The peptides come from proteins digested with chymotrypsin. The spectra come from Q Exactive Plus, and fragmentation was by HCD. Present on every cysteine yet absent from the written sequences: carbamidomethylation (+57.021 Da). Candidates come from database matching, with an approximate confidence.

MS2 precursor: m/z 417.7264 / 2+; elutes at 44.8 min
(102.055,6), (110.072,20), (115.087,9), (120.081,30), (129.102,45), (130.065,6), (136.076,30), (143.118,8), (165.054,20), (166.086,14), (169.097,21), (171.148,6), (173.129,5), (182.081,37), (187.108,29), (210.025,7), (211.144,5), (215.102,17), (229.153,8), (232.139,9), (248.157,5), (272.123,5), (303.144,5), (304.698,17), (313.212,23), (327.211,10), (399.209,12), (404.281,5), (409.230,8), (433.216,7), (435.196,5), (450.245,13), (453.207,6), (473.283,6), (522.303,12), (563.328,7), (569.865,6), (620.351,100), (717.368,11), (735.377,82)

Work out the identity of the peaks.
y1 (166.086); y3 (450.245); y4 (563.328); y5 (620.351); y6 (735.377); b2 (215.102); b3 (272.123); y3-NH3 (433.216); y6-H2O (717.368); a2 (187.108); int. GIR (327.211); immonium F (120.081)

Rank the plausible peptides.
VDGIRQF
Est. probability: 99%
Other candidates: nothing close